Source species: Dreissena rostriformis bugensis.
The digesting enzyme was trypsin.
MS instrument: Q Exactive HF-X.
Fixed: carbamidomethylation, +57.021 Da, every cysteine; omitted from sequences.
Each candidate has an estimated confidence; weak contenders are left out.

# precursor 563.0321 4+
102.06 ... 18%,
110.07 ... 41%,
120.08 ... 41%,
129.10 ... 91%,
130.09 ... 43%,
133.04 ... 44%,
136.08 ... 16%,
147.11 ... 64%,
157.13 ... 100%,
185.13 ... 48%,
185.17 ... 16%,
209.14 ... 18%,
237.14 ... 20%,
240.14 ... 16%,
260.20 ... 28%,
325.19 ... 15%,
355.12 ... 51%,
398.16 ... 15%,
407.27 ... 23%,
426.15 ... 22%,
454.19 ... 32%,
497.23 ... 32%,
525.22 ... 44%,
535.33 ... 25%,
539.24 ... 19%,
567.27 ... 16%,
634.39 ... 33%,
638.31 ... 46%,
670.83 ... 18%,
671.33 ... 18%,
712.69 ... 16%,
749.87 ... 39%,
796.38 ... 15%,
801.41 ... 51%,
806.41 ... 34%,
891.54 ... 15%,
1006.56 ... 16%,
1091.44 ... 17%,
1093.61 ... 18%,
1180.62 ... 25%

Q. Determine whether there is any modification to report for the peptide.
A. None to report.

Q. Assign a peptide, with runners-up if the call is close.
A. LAGCHVIGTCSSDEKVQFLK (0.99)

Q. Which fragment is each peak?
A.
  147.11 y1 +K
  260.20 y2 +L
  407.27 y3 +F
  535.33 y4 +Q
  634.39 y5 +V
  1006.56 y8 +DEK
  1180.62 y10 +SS
  670.83 y11++ +C
  749.87 y13++ +GT
  806.41 y14++ +I
  185.13 b2 +LA
  539.24 b5 +GCH
  638.31 b6 +V
  129.10 y1-H2O
  130.09 y1-NH3
  157.13 a2
  209.14 int(HV-CO)
  237.14 int(HV)
  355.12 int(GCH)
  454.19 int(GCHV)
  102.06 Imm-E
  110.07 Imm-H
  120.08 Imm-F
  133.04 Imm-C(cam)
  671.33 y11++ isotope

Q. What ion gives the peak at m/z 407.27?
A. The identity of the m/z 407.27 peak is y3: the last 3 residues (FLK), charge 1+.

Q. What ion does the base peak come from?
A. Assignment for m/z 157.13: a2, i.e. the first 2 residues (LA), charge 1+, minus CO.

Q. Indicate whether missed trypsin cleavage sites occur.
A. 1 (after K15).

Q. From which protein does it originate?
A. 15-oxoprostaglandin 13-reductase (DPMN_053665, A0A9D4HP17, Dreissena polymorpha), residues 168 to 187.